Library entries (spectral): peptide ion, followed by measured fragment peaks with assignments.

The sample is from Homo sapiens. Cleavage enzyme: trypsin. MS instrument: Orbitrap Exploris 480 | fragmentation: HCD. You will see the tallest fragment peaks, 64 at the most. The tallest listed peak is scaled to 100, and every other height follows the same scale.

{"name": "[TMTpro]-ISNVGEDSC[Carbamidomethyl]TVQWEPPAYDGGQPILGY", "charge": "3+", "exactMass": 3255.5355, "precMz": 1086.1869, "mz": [136.076, 159.092, 169.097, 171.113, 173.129, 182.081, 183.149, 187.071, 195.113, 201.123, 203.066, 211.144, 228.134, 230.170, 239.103, 266.150, 270.124, 298.119, 302.098, 315.145, 324.228, 352.187, 359.725, 377.182, 388.235, 390.304, 401.218, 418.299, 426.178, 429.213, 444.188, 447.188, 452.757, 501.757, 505.331, 510.270, 544.240, 553.786, 562.324, 578.257, 619.374, 629.816, 658.283, 675.310, 689.290, 690.448, 718.442, 758.347, 775.464, 786.342, 883.394, 904.506, 968.485, 996.480, 1019.534, 1088.555, 1106.566, 1109.565, 1266.596, 1347.660, 1349.637, 1367.645, 1466.713, 1594.772], "relInt": [16, 37, 13, 10, 12, 24, 69, 16, 8, 8, 11, 50, 8, 8, 19, 24, 10, 11, 19, 11, 16, 15, 12, 9, 14, 12, 14, 50, 10, 22, 11, 16, 11, 11, 16, 12, 44, 37, 27, 9, 70, 8, 10, 50, 17, 15, 100, 16, 35, 89, 8, 49, 15, 21, 46, 8, 29, 10, 15, 22, 21, 15, 12, 10], "ion": ["imm Y", "imm W", "PA internal", "LG internal", "TV-CO internal", "y1", "PI-CO internal", "GE internal", "PP internal", "TV internal", "DS internal", "PI internal", "VQ internal", "", "y2", "PPA internal", "", "", "GED internal", "QW internal", "PIL internal", "y3", "", "", "", "a1", "", "b1", "QWE-H2O internal", "PPAY internal", "QWE internal", "PAYD internal", "", "", "b2", "", "PPAYD internal", "", "y5", "", "b3", "", "", "", "", "a4", "b4", "", "b5", "", "", "b6", "", "", "b7", "b8-H2O", "b8", "", "b9", "y13", "b10-H2O", "b10", "b11", "b12"]}
Match confidence: very high, 99%

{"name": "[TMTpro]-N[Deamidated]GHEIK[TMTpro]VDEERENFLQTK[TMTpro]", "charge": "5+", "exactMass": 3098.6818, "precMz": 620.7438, "mz": [110.071, 120.081, 195.088, 230.170, 293.667, 305.215, 307.665, 323.225, 331.712, 358.189, 372.186, 388.288, 414.730, 420.242, 428.728, 430.255, 451.320, 461.305, 477.263, 540.786, 541.036, 541.286, 552.368, 570.553, 570.804, 614.322, 645.388, 662.416, 663.400, 680.428, 711.381, 712.381, 715.039, 720.712, 734.365, 734.909, 743.365, 748.755, 751.928, 760.403, 768.921, 769.735, 773.906, 780.350, 786.448, 798.098, 799.429, 807.432, 807.762, 829.800, 847.446, 848.429, 856.452, 856.943, 906.477, 930.485, 1002.503, 1044.566, 1061.538, 1062.037, 1076.036, 1085.646, 1101.112, 1133.080], "relInt": [100, 47, 7, 37, 55, 37, 79, 7, 6, 23, 80, 27, 7, 48, 7, 26, 80, 13, 71, 9, 9, 10, 70, 6, 9, 23, 5, 6, 22, 28, 6, 6, 6, 46, 8, 5, 12, 12, 8, 45, 8, 26, 6, 8, 11, 8, 7, 6, 10, 8, 9, 6, 5, 11, 13, 7, 7, 7, 6, 11, 7, 6, 7, 6], "ion": ["imm H", "imm F", "GH internal", "", "", "cleaved tag", "b3 2+", "", "y3-H2O 2+", "", "b4 2+", "", "", "b1", "b5 2+", "b6 3+", "y1", "", "b2", "", "", "", "y2", "", "", "b3", "", "y3-H2O", "y3-NH3", "y3", "", "", "", "b13 3+", "", "y9 2+", "b4", "y13 3+", "b8 2+", "", "", "b14 3+", "", "", "y14 3+", "", "y10 2+", "b15 3+", "b15 3+ iso1", "", "", "y11-NH3 2+", "b5", "y11 2+", "y12 2+", "", "", "", "", "", "", "", "", ""]}
Match confidence: very high, 99%